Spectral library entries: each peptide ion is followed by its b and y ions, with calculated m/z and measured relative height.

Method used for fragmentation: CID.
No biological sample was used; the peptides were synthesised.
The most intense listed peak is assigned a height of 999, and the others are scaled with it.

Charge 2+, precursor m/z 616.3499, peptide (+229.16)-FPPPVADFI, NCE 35
1. 279.1703 = 166 <y2>
2. 377.2386 = 388 <b1>
3. 394.1973 = 111 <y3>
4. 465.2344 = 166 <y4>
5. 767.4653 = 610 <b5>
6. 838.5024 = 277 <b6>
7. 855.4611 = 333 <y8>
8. 953.5294 = 999 <b7>

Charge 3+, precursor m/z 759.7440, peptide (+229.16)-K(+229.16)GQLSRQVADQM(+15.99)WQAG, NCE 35
1. 443.2997 = 25 <b4++>
2. 461.2143 = 25 <y4>
3. 564.8663 = 50 <b6++>
4. 587.4281 = 25 <b1>
5. 608.2497 = 50 <y5>
6. 628.8956 = 75 <b7++>
7. 644.4496 = 75 <b2>
8. 653.3038 = 50 <y11++>
9. 678.4298 = 225 <b8++>
10. 713.9484 = 650 <b9++>
11. 736.3083 = 100 <y6>
12. 771.4619 = 999 <b10++>
13. 772.5081 = 175 <b3>
14. 817.3912 = 100 <y14++>
15. 835.4911 = 275 <b11++>
16. 909.0089 = 575 <b12++>
17. 1002.0485 = 375 <b13++>
18. 1066.0778 = 75 <b14++>

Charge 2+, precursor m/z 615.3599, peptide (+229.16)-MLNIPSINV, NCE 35
1. 232.1292 = 130 <y2>
2. 345.2133 = 20 <y3>
3. 361.2107 = 40 <b1>
4. 474.2948 = 50 <b2>
5. 529.2980 = 759 <y5>
6. 588.3377 = 80 <b3>
7. 642.3821 = 20 <y6>
8. 701.4218 = 999 <b4>
9. 756.4250 = 50 <y7>
10. 798.4745 = 10 <b5>
11. 869.5091 = 40 <y8>
12. 885.5065 = 50 <b6>
13. 998.5906 = 430 <b7>
14. 1112.6335 = 10 <b8>

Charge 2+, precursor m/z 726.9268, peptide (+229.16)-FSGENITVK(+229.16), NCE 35
1. 376.2757 = 71 <y1>
2. 377.2386 = 500 <b1>
3. 464.2707 = 357 <b2>
4. 521.2921 = 107 <b3>
5. 650.3347 = 749 <b4>
6. 689.4759 = 286 <y4>
7. 764.3776 = 321 <b5>
8. 803.5188 = 642 <y5>
9. 932.5614 = 143 <y6>
10. 989.5829 = 428 <y7>
11. 1076.6149 = 999 <y8>
12. 1077.5778 = 535 <b8>

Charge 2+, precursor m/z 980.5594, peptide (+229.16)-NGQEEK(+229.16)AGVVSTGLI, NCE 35
1. 344.2131 = 60 <b1>
2. 401.2346 = 20 <b2>
3. 529.2932 = 30 <b3>
4. 608.3403 = 100 <b7++>
5. 636.8511 = 160 <b8++>
6. 658.3358 = 80 <b4>
7. 686.3853 = 519 <b9++>
8. 688.4240 = 20 <y7>
9. 735.9195 = 679 <b10++>
10. 779.4355 = 310 <b11++>
11. 780.4457 = 50 <y13++>
12. 787.3784 = 100 <b5>
13. 808.9565 = 40 <y14++>
14. 816.4825 = 250 <y9>
15. 829.9594 = 210 <b12++>
16. 858.4700 = 709 <b13++>
17. 915.0121 = 999 <b14++>
18. 1144.6362 = 70 <b6>
19. 1173.7405 = 70 <y10>
20. 1215.6733 = 70 <b7>
21. 1272.6948 = 40 <b8>
22. 1302.7831 = 40 <y11>
23. 1371.7633 = 70 <b9>
24. 1431.8257 = 10 <y12>
25. 1470.8317 = 50 <b10>
26. 1559.8842 = 10 <y13>
27. 1616.9056 = 20 <y14>

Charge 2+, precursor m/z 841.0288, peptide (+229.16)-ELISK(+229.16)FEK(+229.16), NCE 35
1. 359.2128 = 420 <b1>
2. 376.2757 = 400 <y1>
3. 472.2969 = 559 <b2>
4. 505.3183 = 220 <y2>
5. 515.3391 = 50 <b5++>
6. 548.8420 = 240 <y5++>
7. 585.3809 = 410 <b3>
8. 588.8733 = 120 <b6++>
9. 605.3840 = 130 <y6++>
10. 652.3867 = 669 <y3>
11. 653.3946 = 589 <b7++>
12. 661.9260 = 999 <y7++>
13. 672.4130 = 110 <b4>
14. 1009.6447 = 210 <y4>
15. 1029.6709 = 240 <b5>
16. 1096.6766 = 839 <y5>
17. 1176.7393 = 180 <b6>
18. 1209.7607 = 370 <y6>
19. 1305.7819 = 460 <b7>
20. 1322.8448 = 310 <y7>

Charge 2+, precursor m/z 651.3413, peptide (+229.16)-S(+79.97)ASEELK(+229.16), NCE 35
1. 374.2261 = 20 <y4++>
2. 376.2757 = 609 <y1>
3. 397.1686 = 999 <b1>
4. 417.7422 = 20 <y5++>
5. 453.2607 = 10 <y6++>
6. 468.2057 = 50 <b2>
7. 489.3598 = 619 <y2>
8. 555.2377 = 80 <b3>
9. 618.4024 = 979 <y3>
10. 684.2803 = 150 <b4>
11. 747.4450 = 250 <y4>
12. 813.3229 = 270 <b5>
13. 834.4770 = 350 <y5>
14. 905.5141 = 679 <y6>
15. 926.4070 = 200 <b6>

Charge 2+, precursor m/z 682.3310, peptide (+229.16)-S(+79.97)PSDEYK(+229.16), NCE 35
1. 376.2757 = 100 <y1>
2. 397.1686 = 400 <b1>
3. 494.2213 = 20 <b2>
4. 539.3391 = 250 <y2>
5. 581.2534 = 20 <b3>
6. 668.3817 = 400 <y3>
7. 696.2803 = 230 <b4>
8. 783.4086 = 80 <y4>
9. 825.3229 = 110 <b5>
10. 870.4406 = 20 <y5>
11. 967.4934 = 999 <y6>
12. 988.3862 = 40 <b6>

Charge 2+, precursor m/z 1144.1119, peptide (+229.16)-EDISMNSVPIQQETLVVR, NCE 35
1. 359.2128 = 40 <b1>
2. 373.2558 = 10 <y3>
3. 474.2397 = 310 <b2>
4. 486.3398 = 10 <y4>
5. 543.3193 = 10 <y9++>
6. 587.3875 = 190 <y5>
7. 674.3558 = 110 <b4>
8. 716.4301 = 30 <y6>
9. 805.3963 = 90 <b5>
10. 807.4376 = 20 <y14++>
11. 844.4887 = 60 <y7>
12. 919.4393 = 180 <b6>
13. 972.5472 = 70 <y8>
14. 1006.4713 = 290 <b7>
15. 1085.6313 = 30 <y9>
16. 1105.5397 = 390 <b8>
17. 1182.6841 = 999 <y10>
18. 1202.5924 = 10 <b9>
19. 1281.7526 = 90 <y11>
20. 1315.6765 = 40 <b10>
21. 1368.7845 = 120 <y12>
22. 1443.7351 = 30 <b11>
23. 1482.8275 = 130 <y13>
24. 1613.8679 = 50 <y14>
25. 1700.9000 = 120 <y15>
26. 1813.9840 = 90 <y16>
27. 1929.0110 = 30 <y17>

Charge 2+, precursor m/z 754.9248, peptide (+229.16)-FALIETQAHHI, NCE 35
1. 269.1608 = 160 <y2>
2. 377.2386 = 80 <b1>
3. 406.2197 = 60 <y3>
4. 448.2757 = 60 <b2>
5. 477.2568 = 40 <y4>
6. 531.2905 = 60 <y9++>
7. 561.3598 = 120 <b3>
8. 566.8091 = 40 <y10++>
9. 605.3154 = 20 <y5>
10. 620.8480 = 619 <b9++>
11. 674.4438 = 240 <b4>
12. 689.3774 = 999 <b10++>
13. 706.3631 = 190 <y6>
14. 803.4865 = 200 <b5>
15. 835.4057 = 60 <y7>
16. 904.5341 = 60 <b6>
17. 948.4897 = 70 <y8>
18. 1032.5928 = 160 <b7>
19. 1061.5739 = 40 <y9>
20. 1103.6299 = 470 <b8>
21. 1132.6110 = 70 <y10>
22. 1240.6887 = 320 <b9>

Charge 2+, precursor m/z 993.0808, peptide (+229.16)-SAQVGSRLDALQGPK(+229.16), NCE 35
1. 317.2022 = 18 <b1>
2. 376.2757 = 107 <y1>
3. 388.2393 = 36 <b2>
4. 473.3285 = 196 <y2>
5. 516.2979 = 89 <b3>
6. 530.3500 = 250 <y3>
7. 572.3196 = 54 <b9++>
8. 613.8746 = 18 <y9++>
9. 615.3663 = 54 <b4>
10. 657.3906 = 18 <y10++>
11. 658.4086 = 71 <y4>
12. 664.3802 = 36 <b11++>
13. 672.3878 = 54 <b5>
14. 685.9013 = 36 <y11++>
15. 728.4095 = 36 <b12++>
16. 735.4355 = 36 <y12++>
17. 756.9202 = 54 <b13++>
18. 759.4199 = 36 <b6>
19. 771.4926 = 107 <y5>
20. 799.4648 = 54 <y13++>
21. 834.9833 = 36 <y14++>
22. 842.5297 = 928 <y6>
23. 915.5209 = 285 <b7>
24. 957.5566 = 125 <y7>
25. 1028.6050 = 36 <b8>
26. 1070.6407 = 36 <y8>
27. 1143.6320 = 999 <b9>
28. 1214.6691 = 71 <b10>
29. 1226.7418 = 36 <y9>
30. 1313.7739 = 18 <y10>
31. 1327.7532 = 125 <b11>
32. 1370.7953 = 107 <y11>
33. 1455.8118 = 285 <b12>
34. 1469.8638 = 54 <y12>
35. 1512.8331 = 143 <b13>
36. 1609.8860 = 54 <b14>
37. 1668.9595 = 18 <y14>

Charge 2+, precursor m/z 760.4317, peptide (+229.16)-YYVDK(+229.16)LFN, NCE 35
1. 393.2133 = 130 <y3>
2. 556.2969 = 140 <b2>
3. 564.3185 = 170 <y7++>
4. 620.8707 = 579 <b6++>
5. 655.3653 = 100 <b3>
6. 694.4049 = 999 <b7++>
7. 750.4711 = 190 <y4>
8. 770.3922 = 539 <b4>
9. 865.4981 = 80 <y5>
10. 964.5665 = 80 <y6>
11. 1127.6501 = 130 <b5>